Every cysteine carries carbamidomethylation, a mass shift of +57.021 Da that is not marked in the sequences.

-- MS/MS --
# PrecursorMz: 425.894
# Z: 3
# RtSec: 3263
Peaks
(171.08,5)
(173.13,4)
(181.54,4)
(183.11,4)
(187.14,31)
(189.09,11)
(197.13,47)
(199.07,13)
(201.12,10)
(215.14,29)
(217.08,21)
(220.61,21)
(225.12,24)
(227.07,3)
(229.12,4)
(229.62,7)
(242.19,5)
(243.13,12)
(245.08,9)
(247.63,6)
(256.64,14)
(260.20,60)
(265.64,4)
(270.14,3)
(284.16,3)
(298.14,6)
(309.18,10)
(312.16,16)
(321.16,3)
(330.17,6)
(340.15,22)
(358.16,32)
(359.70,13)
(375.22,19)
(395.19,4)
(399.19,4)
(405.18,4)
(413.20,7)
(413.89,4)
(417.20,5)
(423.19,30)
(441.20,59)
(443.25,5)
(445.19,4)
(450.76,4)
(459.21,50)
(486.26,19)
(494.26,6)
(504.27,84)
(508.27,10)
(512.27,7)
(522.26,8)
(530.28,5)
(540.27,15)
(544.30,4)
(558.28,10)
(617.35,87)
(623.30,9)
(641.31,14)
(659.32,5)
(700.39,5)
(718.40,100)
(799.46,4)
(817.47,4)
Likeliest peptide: ELDTVTLEDIK
Estimated confidence: 99%
Other possibilities: none
PTMs: none
Monoisotopic mass: 1274.6606 Da
Intensity explained: 75%
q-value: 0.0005
Protein: 26S proteasome non-ATPase regulatory subunit 3 (PSMD3, O43242)
Location: 66-76
Taxon: Homo sapiens
Peak identities:
ion	m/z
y6+	718.40
y5+	617.35
y4+	504.27
y2+	260.20
b4-H2O+	441.20
b4+	459.21
b3+	358.16
a2+	215.14
b2-H2O+	225.12
b3-H2O+	340.15
internal-DT	217.08
y3+	375.22
y4-H2O+	486.26
b5-H2O+	540.27
b6-H2O+	641.31
internal-DT-H2O	199.07
y6++	359.70
b2+	243.13
internal-DT-CO	189.09
internal-TV	201.12
y5++	309.18
b5+	558.28
y9-H2O++	508.27
internal-ED	245.08
a3+	330.17
y6-H2O+	700.39
internal-VTLE	443.25
internal-DTVT	417.20
y2-H2O+	242.19
a5+	530.28
b6+	659.32
internal-LD	229.12
internal-TV-CO	173.13
y7+	817.47
y7-H2O+	799.46
internal-TV-H2O	183.11
y8-H2O++	450.76
internal-ED-H2O	227.07

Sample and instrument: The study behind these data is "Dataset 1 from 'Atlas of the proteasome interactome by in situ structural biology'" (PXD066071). Source organism: Homo sapiens. Experimental condition: treatment: in situ SDA crosslinking with UV; fraction: SEC fraction 9. Proteins were proteolysed with trypsin. For these measurements the instrument was Orbitrap Eclipse.